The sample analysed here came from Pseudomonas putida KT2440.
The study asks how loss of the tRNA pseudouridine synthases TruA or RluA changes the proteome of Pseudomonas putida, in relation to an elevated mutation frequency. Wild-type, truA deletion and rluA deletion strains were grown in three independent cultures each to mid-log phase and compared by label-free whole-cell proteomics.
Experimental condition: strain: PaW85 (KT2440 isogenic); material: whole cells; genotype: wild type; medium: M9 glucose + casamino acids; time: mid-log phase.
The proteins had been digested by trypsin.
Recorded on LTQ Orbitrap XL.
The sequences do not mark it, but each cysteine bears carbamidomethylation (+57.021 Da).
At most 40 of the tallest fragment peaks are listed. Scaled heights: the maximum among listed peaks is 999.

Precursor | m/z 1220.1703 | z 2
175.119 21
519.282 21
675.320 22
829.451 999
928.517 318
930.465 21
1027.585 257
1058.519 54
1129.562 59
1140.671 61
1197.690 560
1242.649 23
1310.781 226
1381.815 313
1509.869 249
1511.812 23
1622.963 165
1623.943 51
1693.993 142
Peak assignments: {"y1 +R": 175.12, "y5": 519.28, "y9": 829.45, "y10 +V": 928.52, "y11 +V": 1027.59, "y12 +L": 1140.67, "y13 +G": 1197.69, "y14 +L": 1310.78, "y15 +A": 1381.82, "y16 +Q": 1509.87, "y17 +L": 1622.96, "y18 +A": 1693.99, "b10": 930.47, "b11 +Q": 1058.52, "b12 +A": 1129.56, "b13 +L": 1242.65, "b16 +GLV": 1511.81}
Candidates:
1. FGLQGGDAALQALGLVVPAAAGSTVR: 99%
Modifications: none; Elemental formula: C108H179N31O33; Bonds covered: 12 of 25; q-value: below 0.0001; Measured neutral mass: 2438.326 Da